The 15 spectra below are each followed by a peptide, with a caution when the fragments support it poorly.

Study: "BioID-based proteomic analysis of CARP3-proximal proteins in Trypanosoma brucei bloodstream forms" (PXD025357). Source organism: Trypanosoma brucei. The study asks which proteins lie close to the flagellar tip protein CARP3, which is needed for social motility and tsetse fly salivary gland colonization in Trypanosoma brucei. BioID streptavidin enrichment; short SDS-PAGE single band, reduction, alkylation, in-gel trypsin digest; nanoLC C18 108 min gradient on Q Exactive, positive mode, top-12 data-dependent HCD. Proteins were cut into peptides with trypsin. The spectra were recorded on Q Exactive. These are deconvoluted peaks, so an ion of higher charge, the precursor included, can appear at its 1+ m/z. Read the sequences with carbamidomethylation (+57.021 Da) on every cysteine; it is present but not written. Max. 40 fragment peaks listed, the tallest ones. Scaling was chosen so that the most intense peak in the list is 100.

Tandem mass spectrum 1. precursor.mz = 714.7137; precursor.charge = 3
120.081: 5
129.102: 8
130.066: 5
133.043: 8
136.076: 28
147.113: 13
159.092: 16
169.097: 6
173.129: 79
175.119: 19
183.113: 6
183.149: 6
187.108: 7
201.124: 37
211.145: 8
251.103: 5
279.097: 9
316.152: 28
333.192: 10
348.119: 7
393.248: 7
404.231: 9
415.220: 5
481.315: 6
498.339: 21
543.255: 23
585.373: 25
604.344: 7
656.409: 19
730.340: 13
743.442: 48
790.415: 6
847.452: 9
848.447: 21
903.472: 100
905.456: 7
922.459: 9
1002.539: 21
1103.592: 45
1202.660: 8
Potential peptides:
#1 SIDVSNNPLVTVCSASPIIR [99%]
Formula: C91H156N26O31S; Calculated mass: 2141.1151 Da; Share of listed intensity explained: 73%; Protein's organism: Trypanosoma brucei
Ions assigned:
m/z 175.119: y1
m/z 498.339: y4
m/z 585.373: y5
m/z 656.409: y6
m/z 743.442: y7
m/z 903.472: y8
m/z 1002.539: y9
m/z 1103.592: y10
m/z 1202.660: y11
m/z 201.124: b2
m/z 316.152: b3
m/z 415.220: b4
m/z 730.340: b7
m/z 481.315: y4-NH3
m/z 183.113: b2-H2O
m/z 922.459: b9-H2O
m/z 173.129: a2
m/z 169.097: VS-H2O internal
m/z 183.149: PL-CO internal
m/z 187.108: VS internal
m/z 211.145: PL internal
m/z 133.043: imm C(cam)

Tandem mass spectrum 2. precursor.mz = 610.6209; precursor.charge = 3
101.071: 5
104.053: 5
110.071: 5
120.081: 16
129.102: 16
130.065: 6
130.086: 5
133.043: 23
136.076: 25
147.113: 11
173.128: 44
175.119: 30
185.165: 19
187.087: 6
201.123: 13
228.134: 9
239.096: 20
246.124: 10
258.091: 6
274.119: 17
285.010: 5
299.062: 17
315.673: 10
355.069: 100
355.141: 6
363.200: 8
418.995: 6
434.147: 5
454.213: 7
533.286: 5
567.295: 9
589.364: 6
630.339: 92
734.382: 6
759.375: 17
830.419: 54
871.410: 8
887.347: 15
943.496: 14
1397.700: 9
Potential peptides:
#1 SWCPPCVLAEPMVQR [99%]
Formula: C79H124N22O22S3; Calculated mass: 1828.8423 Da; Share of listed intensity explained: 47%; Protein's organism: Trypanosoma brucei
Ions assigned:
m/z 175.119: y1
m/z 533.286: y4
m/z 630.339: y5
m/z 315.673: y5^2
m/z 759.375: y6
m/z 830.419: y7
m/z 943.496: y8
m/z 274.119: b2
m/z 434.147: b3
m/z 887.347: b7
m/z 246.124: a2
m/z 355.141: CPP internal
m/z 454.213: PPCV internal
m/z 567.295: PPCVL internal
m/z 101.071: imm Q
m/z 104.053: imm M
m/z 133.043: imm C(cam)

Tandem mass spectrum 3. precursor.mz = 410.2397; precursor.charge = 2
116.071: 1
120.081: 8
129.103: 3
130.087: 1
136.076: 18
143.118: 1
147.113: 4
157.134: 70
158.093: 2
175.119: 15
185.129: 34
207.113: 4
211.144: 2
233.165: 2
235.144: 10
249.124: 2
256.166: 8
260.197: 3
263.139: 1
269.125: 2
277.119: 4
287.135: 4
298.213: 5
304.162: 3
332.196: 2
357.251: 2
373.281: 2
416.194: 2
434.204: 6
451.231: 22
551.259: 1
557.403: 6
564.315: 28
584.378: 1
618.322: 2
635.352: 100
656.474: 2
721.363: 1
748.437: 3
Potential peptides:
#1 ALALFER [99%]
Formula: C38H62N10O10; Calculated mass: 818.4650 Da; Share of listed intensity explained: 82%; Protein's organism: Trypanosoma brucei
Ions assigned:
m/z 175.119: y1
m/z 304.162: y2
m/z 451.231: y3
m/z 564.315: y4
m/z 635.352: y5
m/z 748.437: y6
m/z 185.129: b2
m/z 256.166: b3
m/z 158.093: y1-NH3
m/z 287.135: y2-NH3
m/z 434.204: y3-NH3
m/z 618.322: y5-NH3
m/z 157.134: a2
m/z 249.124: FE-CO internal
m/z 277.119: FE internal
m/z 298.213: LAL internal
m/z 332.196: ALF internal
m/z 120.081: imm F

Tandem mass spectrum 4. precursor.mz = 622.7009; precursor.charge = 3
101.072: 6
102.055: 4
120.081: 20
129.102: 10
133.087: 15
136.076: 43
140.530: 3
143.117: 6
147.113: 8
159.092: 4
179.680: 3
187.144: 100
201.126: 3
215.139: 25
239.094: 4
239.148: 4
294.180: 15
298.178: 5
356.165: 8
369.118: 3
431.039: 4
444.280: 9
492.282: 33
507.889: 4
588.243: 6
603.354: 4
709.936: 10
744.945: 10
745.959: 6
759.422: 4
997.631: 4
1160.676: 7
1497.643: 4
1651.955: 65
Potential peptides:
#1 TLYAVLRPFLTVPTFK [90%]
Formula: C92H144N20O21; Calculated mass: 1865.0815 Da; Share of listed intensity explained: 74%; Protein's organism: Trypanosoma brucei
Ions assigned:
m/z 147.113: y1
m/z 294.180: y2
m/z 492.282: y4
m/z 603.354: y10^2
m/z 744.945: y13^2
m/z 1651.955: y14
m/z 215.139: b2
m/z 129.102: y1-H2O
m/z 187.144: a2
m/z 298.178: TVP internal
m/z 120.081: imm F
m/z 136.076: imm Y

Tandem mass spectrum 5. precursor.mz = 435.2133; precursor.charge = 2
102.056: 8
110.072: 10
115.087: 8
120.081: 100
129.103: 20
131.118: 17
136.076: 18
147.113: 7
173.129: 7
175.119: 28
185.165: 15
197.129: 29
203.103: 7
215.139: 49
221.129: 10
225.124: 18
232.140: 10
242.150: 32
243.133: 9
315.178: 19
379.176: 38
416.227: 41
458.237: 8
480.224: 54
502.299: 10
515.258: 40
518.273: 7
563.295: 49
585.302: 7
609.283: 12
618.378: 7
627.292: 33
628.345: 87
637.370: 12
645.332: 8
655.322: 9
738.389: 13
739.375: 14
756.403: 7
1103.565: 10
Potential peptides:
#1 ELFTGM[+15.9949]R [98%]
Formula: C37H60N10O12S; Calculated mass: 868.4113 Da; Share of listed intensity explained: 51%
Ions assigned:
m/z 175.119: y1
m/z 379.176: y3
m/z 480.224: y4
m/z 627.292: y5
m/z 243.133: b2
m/z 315.178: y3-CH4SO
m/z 416.227: y4-CH4SO
m/z 563.295: y5-CH4SO
m/z 609.283: y5-H2O
m/z 225.124: b2-H2O
m/z 102.056: a1
m/z 215.139: a2
m/z 120.081: imm F

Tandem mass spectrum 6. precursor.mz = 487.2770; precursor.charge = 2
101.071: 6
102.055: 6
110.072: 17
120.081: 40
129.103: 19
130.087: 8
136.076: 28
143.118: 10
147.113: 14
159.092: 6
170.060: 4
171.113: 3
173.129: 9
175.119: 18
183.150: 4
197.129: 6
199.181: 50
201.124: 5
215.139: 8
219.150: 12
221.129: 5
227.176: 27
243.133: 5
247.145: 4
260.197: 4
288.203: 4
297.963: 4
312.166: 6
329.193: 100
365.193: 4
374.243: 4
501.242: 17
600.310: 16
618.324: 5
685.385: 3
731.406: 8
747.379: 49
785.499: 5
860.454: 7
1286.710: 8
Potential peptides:
#1 IIFVGDPGR [99%]
Formula: C45H72N12O12; Calculated mass: 972.5393 Da; Share of listed intensity explained: 62%; Protein's organism: Trypanosoma brucei
Ions assigned:
m/z 175.119: y1
m/z 329.193: y3
m/z 501.242: y5
m/z 600.310: y6
m/z 747.379: y7
m/z 227.176: b2
m/z 374.243: b3
m/z 312.166: y3-NH3
m/z 199.181: a2
m/z 219.150: FV-CO internal
m/z 247.145: FV internal
m/z 120.081: imm F

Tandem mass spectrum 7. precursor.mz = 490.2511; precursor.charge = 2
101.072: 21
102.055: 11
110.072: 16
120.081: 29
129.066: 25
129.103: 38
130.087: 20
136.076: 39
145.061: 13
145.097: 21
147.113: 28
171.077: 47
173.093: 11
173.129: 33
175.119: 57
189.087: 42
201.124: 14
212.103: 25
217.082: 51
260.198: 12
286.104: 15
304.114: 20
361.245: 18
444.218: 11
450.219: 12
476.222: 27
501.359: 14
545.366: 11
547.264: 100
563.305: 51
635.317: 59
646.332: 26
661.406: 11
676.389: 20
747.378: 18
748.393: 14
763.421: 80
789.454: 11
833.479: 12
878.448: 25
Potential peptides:
#1 TDSLSDTLK [99%]
Formula: C40H70N10O18; Calculated mass: 978.4870 Da; Share of listed intensity explained: 38%; Protein's organism: Trypanosoma brucei
Ions assigned:
m/z 147.113: y1
m/z 260.198: y2
m/z 361.245: y3
m/z 563.305: y5
m/z 676.389: y6
m/z 763.421: y7
m/z 878.448: y8
m/z 217.082: b2
m/z 304.114: b3
m/z 129.103: y1-H2O
m/z 130.087: y1-NH3
m/z 286.104: b3-H2O
m/z 189.087: a2

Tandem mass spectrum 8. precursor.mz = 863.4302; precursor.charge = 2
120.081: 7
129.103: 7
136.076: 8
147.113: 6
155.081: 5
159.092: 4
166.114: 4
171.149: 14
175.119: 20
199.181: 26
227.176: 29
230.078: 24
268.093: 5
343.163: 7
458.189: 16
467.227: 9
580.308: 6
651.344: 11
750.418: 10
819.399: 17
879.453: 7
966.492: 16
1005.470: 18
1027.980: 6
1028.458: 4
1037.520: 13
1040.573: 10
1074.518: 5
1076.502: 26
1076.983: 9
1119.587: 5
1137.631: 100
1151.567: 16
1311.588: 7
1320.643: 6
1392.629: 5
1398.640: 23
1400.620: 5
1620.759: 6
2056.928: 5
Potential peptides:
#1 DNLDMPPNAELAGQIK [90%]
Formula: C73H120N20O26S; Calculated mass: 1724.8403 Da; Share of listed intensity explained: 32%; Protein's organism: Trypanosoma brucei
Ions assigned:
m/z 147.113: y1
m/z 1040.573: y10
m/z 1137.631: y11
m/z 230.078: b2
m/z 343.163: b3
m/z 458.189: b4
m/z 129.103: y1-H2O

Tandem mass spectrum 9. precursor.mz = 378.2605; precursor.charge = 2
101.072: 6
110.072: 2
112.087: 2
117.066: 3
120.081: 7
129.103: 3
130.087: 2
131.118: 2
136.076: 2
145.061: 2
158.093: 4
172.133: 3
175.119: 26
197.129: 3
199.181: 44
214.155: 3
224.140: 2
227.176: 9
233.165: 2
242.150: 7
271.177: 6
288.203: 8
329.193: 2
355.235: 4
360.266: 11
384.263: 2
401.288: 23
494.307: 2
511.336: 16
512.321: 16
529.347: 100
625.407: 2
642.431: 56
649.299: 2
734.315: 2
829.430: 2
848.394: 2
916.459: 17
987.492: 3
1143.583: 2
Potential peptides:
#1 ILGALLR [50%]
#2 LLGALLR [50%]
Ions assigned for the first candidate:
m/z 175.119: y1
m/z 288.203: y2
m/z 401.288: y3
m/z 529.347: y5
m/z 642.431: y6
m/z 227.176: b2
m/z 355.235: b4
m/z 158.093: y1-NH3
m/z 271.177: y2-NH3
m/z 384.263: y3-NH3
m/z 512.321: y5-NH3
m/z 625.407: y6-NH3
m/z 199.181: a2
m/z 242.150: LGA internal
m/z 112.087: imm R-NH3

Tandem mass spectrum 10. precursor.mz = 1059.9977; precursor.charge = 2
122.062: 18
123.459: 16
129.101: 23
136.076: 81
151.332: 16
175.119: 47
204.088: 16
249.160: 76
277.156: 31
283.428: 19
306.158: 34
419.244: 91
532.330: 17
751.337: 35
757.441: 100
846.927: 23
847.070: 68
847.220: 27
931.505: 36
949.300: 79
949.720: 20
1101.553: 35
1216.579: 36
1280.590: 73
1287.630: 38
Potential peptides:
#1 IYSEQFADSM[+15.9949]SSPQIIMR [90%]
Formula: C91H143N23O31S2; Calculated mass: 2117.9762 Da; Share of listed intensity explained: 63%; Protein's organism: Trypanosoma brucei
Ions assigned:
m/z 175.119: y1
m/z 306.158: y2
m/z 419.244: y3
m/z 532.330: y4
m/z 757.441: y6
m/z 931.505: y8
m/z 1280.590: y11
m/z 277.156: b2
m/z 1287.630: y12-CH4SO
m/z 751.337: b6-NH3
m/z 249.160: a2
m/z 136.076: imm Y

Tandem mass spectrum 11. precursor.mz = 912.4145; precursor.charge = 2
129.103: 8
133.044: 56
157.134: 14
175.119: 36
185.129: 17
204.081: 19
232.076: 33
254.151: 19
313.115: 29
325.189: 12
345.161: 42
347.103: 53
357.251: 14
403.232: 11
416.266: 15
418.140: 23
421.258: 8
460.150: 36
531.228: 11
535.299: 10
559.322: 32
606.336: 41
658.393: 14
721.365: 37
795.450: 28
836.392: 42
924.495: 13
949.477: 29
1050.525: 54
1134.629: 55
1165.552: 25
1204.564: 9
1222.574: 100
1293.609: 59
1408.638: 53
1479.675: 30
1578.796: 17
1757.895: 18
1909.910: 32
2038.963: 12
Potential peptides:
#1 LACADAGDTLDDANFVR [99%]
Formula: C75H118N22O29S; Calculated mass: 1822.8156 Da; Share of listed intensity explained: 69%; Protein's organism: Trypanosoma brucei
Ions assigned:
m/z 175.119: y1
m/z 421.258: y3
m/z 535.299: y4
m/z 606.336: y5
m/z 721.365: y6
m/z 836.392: y7
m/z 949.477: y8
m/z 1050.525: y9
m/z 1165.552: y10
m/z 1222.574: y11
m/z 1293.609: y12
m/z 1408.638: y13
m/z 1479.675: y14
m/z 185.129: b2
m/z 345.161: b3
m/z 531.228: b5
m/z 1204.564: y11-H2O
m/z 157.134: a2
m/z 204.081: AC-CO internal
m/z 232.076: AC internal
m/z 347.103: CAD internal
m/z 418.140: ACAD internal
m/z 133.044: imm C(cam)

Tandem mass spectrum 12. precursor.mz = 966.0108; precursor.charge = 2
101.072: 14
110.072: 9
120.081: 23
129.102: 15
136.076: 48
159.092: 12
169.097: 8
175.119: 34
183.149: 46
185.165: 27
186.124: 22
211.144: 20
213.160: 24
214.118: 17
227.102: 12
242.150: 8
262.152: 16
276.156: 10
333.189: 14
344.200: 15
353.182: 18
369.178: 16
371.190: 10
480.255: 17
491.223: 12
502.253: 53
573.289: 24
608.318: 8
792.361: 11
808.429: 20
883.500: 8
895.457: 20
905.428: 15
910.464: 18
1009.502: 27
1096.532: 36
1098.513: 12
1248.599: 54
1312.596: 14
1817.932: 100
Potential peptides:
#1 LPPEFSAYIQVIAPEEK [90%]
Formula: C91H139N19O27; Calculated mass: 1930.0088 Da; Share of listed intensity explained: 40%; Protein's organism: Trypanosoma brucei
Ions assigned:
m/z 276.156: y2
m/z 502.253: y4
m/z 573.289: y5
m/z 1817.932: y16
m/z 211.144: b2
m/z 129.102: y1-H2O
m/z 183.149: a2
m/z 101.072: imm Q
m/z 120.081: imm F
m/z 136.076: imm Y

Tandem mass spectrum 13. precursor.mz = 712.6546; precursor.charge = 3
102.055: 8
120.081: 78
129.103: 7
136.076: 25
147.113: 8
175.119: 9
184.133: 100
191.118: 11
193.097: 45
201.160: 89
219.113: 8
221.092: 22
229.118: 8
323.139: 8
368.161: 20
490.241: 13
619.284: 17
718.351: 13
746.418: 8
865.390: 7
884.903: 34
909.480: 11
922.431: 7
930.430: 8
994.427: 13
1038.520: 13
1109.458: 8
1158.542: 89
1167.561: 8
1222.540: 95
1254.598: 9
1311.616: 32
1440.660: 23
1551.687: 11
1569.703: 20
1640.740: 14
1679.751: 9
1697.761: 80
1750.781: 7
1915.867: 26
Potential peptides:
#1 GYFAGAEEGSEEYNSRLEK [99%]
Formula: C92H134N24O35; Calculated mass: 2134.9443 Da; Share of listed intensity explained: 54%; Protein's organism: Trypanosoma brucei
Ions assigned:
m/z 147.113: y1
m/z 746.418: y6
m/z 909.480: y7
m/z 1038.520: y8
m/z 1167.561: y9
m/z 1254.598: y10
m/z 1311.616: y11
m/z 1440.660: y12
m/z 1569.703: y13
m/z 1640.740: y14
m/z 1697.761: y15
m/z 884.903: y16^2
m/z 1915.867: y17
m/z 221.092: b2
m/z 368.161: b3
m/z 129.103: y1-H2O
m/z 619.284: y10-NH3^2
m/z 1551.687: y13-H2O
m/z 1679.751: y15-H2O
m/z 1750.781: y16-H2O
m/z 193.097: a2
m/z 191.118: FA-CO internal
m/z 219.113: FA internal
m/z 102.055: imm E
m/z 120.081: imm F
m/z 136.076: imm Y

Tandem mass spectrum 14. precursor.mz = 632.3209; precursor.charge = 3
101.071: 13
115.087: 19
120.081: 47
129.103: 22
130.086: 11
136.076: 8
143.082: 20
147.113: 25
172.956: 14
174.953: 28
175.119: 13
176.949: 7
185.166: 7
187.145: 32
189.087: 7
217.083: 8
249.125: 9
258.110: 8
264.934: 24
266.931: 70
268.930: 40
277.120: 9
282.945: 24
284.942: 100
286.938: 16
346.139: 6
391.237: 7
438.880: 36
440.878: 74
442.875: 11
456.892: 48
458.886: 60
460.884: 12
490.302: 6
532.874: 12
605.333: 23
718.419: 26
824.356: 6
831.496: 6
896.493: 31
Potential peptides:
#1 AADTFEEAQTLLDVMLK [99%]
Formula: C83H135N19O29S; Calculated mass: 1893.9394 Da; Share of listed intensity explained: 25%; Protein's organism: Trypanosoma brucei
Ions assigned:
m/z 147.113: y1
m/z 391.237: y3
m/z 490.302: y4
m/z 605.333: y5
m/z 718.419: y6
m/z 831.496: y7
m/z 143.082: b2
m/z 258.110: b3
m/z 129.103: y1-H2O
m/z 130.086: y1-NH3
m/z 115.087: a2
m/z 101.071: imm Q
m/z 120.081: imm F

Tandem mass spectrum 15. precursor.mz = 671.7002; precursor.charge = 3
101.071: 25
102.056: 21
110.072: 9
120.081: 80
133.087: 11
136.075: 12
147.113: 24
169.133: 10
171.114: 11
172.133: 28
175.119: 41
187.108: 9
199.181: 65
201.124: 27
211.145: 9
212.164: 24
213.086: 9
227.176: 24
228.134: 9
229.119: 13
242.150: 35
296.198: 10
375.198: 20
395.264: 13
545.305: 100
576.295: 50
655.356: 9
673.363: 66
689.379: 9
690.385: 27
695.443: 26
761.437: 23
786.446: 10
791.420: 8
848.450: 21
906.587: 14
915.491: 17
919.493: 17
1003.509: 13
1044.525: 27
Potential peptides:
#1 LISVVETVQEELQGLAER [90%]
Formula: C87H149N23O31; Calculated mass: 2012.0790 Da; Share of listed intensity explained: 56%; Protein's organism: Trypanosoma brucei
Ions assigned:
m/z 175.119: y1
m/z 375.198: y3
m/z 545.305: y5
m/z 673.363: y6
m/z 786.446: y7
m/z 915.491: y8
m/z 1044.525: y9
m/z 227.176: b2
m/z 655.356: y6-H2O
m/z 296.198: b3-H2O
m/z 395.264: b4-H2O
m/z 199.181: a2
m/z 171.114: GL internal
m/z 187.108: SV internal
m/z 201.124: IS internal
m/z 228.134: VQ internal
m/z 229.119: VE internal
m/z 242.150: LQ internal
m/z 101.071: imm Q
m/z 102.056: imm E